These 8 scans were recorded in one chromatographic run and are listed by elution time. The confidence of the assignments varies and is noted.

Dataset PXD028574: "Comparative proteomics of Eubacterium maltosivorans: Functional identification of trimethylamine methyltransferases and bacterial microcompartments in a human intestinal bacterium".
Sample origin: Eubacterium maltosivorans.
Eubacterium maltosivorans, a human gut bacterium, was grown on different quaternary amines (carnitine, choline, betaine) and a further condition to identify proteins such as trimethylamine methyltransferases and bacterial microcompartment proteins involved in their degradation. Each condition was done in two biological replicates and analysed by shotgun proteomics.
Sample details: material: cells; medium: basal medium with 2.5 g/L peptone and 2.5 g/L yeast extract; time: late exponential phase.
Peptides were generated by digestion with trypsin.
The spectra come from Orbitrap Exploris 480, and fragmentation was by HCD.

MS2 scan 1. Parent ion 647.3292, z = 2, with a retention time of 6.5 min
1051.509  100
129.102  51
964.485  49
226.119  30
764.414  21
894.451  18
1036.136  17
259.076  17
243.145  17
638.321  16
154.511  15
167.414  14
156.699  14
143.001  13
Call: NKSAEFAQTAAR
P(correct): 0.90
Mods: none; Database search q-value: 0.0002; Organism: Eubacterium maltosivorans; Observed mass: 1292.644 Da
Fragment assignments:
1051.509	y10
964.485	y9
226.119	b2-NH3
764.414	y7
243.145	b2
638.321	prec-H2O^2+

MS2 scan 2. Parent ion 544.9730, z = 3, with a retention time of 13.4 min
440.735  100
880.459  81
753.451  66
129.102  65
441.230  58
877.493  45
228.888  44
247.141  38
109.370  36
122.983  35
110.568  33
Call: KETILPAPESAHAIR
P(correct): 0.60
Observed mass: 1631.897 Da
Fragment assignments:
440.735	y8^2+
880.459	y8
753.451	b7

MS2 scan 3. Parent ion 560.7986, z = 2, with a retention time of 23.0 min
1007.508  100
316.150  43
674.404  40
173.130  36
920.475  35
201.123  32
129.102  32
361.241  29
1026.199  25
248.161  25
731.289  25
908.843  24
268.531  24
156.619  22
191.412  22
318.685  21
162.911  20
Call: ISDMAEIITK
P(correct): 0.99
Mods: none; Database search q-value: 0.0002; Organism: Eubacterium maltosivorans; Observed mass: 1119.583 Da
Fragment assignments:
1007.508	y9
316.150	b3
674.404	y6
173.130	a2
920.475	y8
201.123	b2
129.102	y1-H2O
361.241	y3
248.161	y2

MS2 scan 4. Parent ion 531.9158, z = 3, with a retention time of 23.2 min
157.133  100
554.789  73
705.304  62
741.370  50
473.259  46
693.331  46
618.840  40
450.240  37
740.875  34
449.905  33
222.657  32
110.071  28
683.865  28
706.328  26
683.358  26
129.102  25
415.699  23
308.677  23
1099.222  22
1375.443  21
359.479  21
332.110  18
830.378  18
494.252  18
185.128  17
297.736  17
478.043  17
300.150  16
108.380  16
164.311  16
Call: AISDEFTHFNAEGR
P(correct): 0.60
Observed mass: 1592.726 Da
Fragment assignments:
157.133	a2
705.304	y12^2+
693.331	y6
110.071	imm H
415.699	y7^2+
332.110	internal-SDE
830.378	y7
185.128	b2

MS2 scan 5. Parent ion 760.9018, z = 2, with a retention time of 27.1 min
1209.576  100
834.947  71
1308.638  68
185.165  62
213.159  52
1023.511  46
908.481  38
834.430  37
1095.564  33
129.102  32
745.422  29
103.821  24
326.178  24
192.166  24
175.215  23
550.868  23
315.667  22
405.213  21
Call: VLVDADYSQIELR
P(correct): 0.90
Mods: none; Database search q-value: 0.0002; Organism: Eubacterium maltosivorans; Observed mass: 1519.789 Da
Fragment assignments:
1209.576	y10
1308.638	y11
185.165	a2
213.159	b2
1023.511	y8
908.481	y7
745.422	y6

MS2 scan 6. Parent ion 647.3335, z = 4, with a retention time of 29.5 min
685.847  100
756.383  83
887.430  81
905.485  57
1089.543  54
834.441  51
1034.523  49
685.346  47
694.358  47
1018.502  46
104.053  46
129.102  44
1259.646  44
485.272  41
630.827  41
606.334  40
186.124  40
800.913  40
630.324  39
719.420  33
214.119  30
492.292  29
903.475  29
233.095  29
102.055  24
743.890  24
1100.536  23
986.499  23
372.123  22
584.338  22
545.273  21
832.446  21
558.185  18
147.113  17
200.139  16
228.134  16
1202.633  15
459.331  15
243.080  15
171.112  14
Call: AKADVVGDMVNVQGLADAEDEAKLK
P(correct): 0.99
Mods: none; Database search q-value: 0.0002; Organism: Eubacterium maltosivorans; Observed mass: 2585.305 Da
Fragment assignments:
685.847	y13-NH3^2+
756.383	b8
887.430	b9
1089.543	y10
685.346	y13-H2O^2+
694.358	y13^2+
1018.502	y9
104.053	imm M
129.102	y1-H2O
1259.646	y12
485.272	b5
630.827	y12^2+ iso1
186.124	internal-VN-CO
800.913	y15^2+
630.324	y12^2+
214.119	internal-VN
903.475	y8
102.055	imm E
743.890	y14^2+
1100.536	b11
986.499	b10
584.338	b6
545.273	y10^2+
832.446	y7
147.113	y1
200.139	b2
228.134	internal-VQ
1202.633	y11
459.331	y4
171.112	internal-GL

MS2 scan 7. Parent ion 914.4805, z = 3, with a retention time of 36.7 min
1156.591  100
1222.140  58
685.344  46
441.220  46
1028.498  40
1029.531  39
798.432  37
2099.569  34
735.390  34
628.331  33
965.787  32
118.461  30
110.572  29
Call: LSVGDTVKPGQVFGTVQETLMIEHR
P(correct): 0.60
Observed mass: 2740.420 Da
Fragment assignments:
1156.591	y9
685.344	y5
441.220	y3
798.432	y6
735.390	b15-NH3^2+
628.331	y10^2+

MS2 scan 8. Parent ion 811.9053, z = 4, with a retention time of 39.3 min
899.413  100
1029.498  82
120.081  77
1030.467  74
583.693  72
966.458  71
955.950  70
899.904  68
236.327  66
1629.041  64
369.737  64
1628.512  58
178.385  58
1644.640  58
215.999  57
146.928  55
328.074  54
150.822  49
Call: KEGYIQIQNIFLETAANEKEHAEMFYK
P(correct): 0.60
Observed mass: 3243.592 Da
Fragment assignments:
899.413	y15^2+
1029.498	y17^2+
120.081	imm F
955.950	y16^2+